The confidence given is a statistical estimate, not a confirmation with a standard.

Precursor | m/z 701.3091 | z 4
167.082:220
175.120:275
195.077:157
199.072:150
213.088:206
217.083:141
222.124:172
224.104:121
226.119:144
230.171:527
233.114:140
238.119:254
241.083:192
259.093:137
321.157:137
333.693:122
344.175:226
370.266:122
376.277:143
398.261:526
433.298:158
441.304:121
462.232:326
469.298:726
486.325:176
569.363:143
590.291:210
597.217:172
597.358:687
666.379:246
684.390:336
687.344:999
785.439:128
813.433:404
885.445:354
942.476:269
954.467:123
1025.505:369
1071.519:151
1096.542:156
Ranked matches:
- (+229.16)-PAAQSEEETATS(+79.97)PAAS(+79.97)PTPQSAER, 0.75
- (+229.16)-PAAQSEEETAT(+79.97)SPAAS(+79.97)PTPQSAER, 0.15
- (+229.16)-PAAQSEEET(+79.97)ATSPAAS(+79.97)PTPQSAER, 0.10
Protein's organism: Mus musculus | Precursor neutral mass: 2801.207 Da
Peak annotations (first sequence): y1 = 175.12, int. SE-H2O = 199.07, int. SE = 217.08, int. PQ = 226.12, cleaved tag = 230.17, int. EE-H2O = 241.08, int. EE = 259.09, y6++ = 344.18, a2 = 370.27, b2 = 398.26, a3 = 441.30, y4 = 462.23, b3 = 469.30, a4 = 569.36, y5 = 590.29, b4 = 597.36, b5-H2O = 666.38, b5 = 684.39, y6 = 687.34, a6 = 785.44, b6 = 813.43, y8 = 885.45, b7 = 942.48, y9-H3PO4 = 954.47, y10-H3PO4 = 1025.51, b8 = 1071.52, y11-H3PO4 = 1096.54

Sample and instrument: Origin (species): Mus musculus. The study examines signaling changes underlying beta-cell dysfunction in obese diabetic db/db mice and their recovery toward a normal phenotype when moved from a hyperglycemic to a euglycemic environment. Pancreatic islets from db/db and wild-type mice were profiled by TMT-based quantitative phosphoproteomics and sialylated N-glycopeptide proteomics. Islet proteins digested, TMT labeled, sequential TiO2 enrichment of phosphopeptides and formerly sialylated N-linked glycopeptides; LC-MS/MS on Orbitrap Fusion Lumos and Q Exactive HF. Sample details: strain: C57BL/6J; material: pancreatic islets.